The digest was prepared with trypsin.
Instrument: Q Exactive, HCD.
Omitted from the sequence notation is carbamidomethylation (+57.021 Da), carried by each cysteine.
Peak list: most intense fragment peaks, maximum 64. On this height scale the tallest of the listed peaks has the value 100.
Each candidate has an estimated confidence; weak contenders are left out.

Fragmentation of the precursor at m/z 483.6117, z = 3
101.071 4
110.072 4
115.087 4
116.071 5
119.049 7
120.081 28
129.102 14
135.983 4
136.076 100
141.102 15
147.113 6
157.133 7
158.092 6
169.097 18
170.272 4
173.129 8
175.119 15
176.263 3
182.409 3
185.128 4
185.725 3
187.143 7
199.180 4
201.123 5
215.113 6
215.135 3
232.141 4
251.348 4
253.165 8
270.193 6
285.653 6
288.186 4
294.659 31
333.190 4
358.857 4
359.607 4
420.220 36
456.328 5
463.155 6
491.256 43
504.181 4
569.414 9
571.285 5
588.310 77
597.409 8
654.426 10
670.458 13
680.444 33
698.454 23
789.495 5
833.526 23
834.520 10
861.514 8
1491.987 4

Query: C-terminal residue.
Arginine, R.

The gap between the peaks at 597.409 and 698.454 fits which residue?
The gap amounts to 101.045; the matching residue is threonine (T) at residue mass 101.048.

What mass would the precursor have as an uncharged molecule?
Neutral mass: 1447.813 Da; formula: (m/z − 1.00728) × 3.

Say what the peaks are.
136.076 = imm(Y); 141.102 = int PA-CO; 158.092 = y1-NH3; 169.097 = int PA; 175.119 = y1; 215.113 = y2-NH3; 232.141 = y2; 253.165 = b2-NH3; 270.193 = b2; 285.653 = y6-H2O 2+; 294.659 = y6 2+; 333.190 = y3; 420.220 = y4; 491.256 = y5; 569.414 = a5; 571.285 = y6-NH3; 588.310 = y6; 597.409 = b5; 670.458 = a6; 680.444 = b6-H2O; 698.454 = b6; 833.526 = a7; 861.514 = b7

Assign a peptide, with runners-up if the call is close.
IRLTITYPASTGR
Reliability: near certain, 99%

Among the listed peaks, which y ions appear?
y1, y2, y3, y4, y5 and y6.